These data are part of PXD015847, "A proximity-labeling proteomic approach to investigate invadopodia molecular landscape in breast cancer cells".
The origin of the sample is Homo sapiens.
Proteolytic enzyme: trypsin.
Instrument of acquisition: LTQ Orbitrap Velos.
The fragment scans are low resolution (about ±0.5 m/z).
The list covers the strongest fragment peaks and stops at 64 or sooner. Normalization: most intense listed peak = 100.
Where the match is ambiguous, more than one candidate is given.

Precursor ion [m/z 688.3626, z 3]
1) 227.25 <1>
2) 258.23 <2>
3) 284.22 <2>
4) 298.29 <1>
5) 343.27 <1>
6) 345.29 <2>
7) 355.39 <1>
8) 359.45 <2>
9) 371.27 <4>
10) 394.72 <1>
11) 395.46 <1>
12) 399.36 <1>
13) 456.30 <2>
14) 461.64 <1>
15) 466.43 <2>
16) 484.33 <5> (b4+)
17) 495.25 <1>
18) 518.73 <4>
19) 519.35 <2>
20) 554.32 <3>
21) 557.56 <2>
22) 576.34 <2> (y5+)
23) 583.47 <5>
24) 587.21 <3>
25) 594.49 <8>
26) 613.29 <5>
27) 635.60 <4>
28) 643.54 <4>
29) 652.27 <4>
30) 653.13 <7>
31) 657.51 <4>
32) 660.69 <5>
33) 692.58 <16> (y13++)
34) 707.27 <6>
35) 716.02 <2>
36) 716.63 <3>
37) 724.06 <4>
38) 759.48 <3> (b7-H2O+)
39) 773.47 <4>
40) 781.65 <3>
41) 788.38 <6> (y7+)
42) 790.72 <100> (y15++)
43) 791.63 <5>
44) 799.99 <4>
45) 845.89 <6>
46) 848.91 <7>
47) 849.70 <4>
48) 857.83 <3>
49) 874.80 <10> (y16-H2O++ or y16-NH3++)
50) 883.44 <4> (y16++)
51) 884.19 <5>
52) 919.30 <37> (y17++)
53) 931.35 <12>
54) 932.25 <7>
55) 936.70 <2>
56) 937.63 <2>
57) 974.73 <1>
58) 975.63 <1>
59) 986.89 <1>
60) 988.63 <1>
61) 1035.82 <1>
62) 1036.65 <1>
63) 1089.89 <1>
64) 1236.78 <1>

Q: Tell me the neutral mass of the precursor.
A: M = (m/z − 1.00728) × 3 = 2062.066 Da.

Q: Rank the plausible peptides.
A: LLAE[Carbamidomethyl]PVPGIKAEPDESNAR - 0.90

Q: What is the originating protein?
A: Ubiquitin-conjugating enzyme E2 N (UBE2N, P61088), residues 15 to 33 (shared; other genes: 1).

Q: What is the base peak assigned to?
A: m/z 790.72: y15++, the last 15 residues (PVPGIKAEPDESNAR), charge 2+.

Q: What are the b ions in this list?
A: b4.

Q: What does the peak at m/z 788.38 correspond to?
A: m/z: 788.38 | Ion: y7+ | Description: the last 7 residues (PDESNAR), charge 1+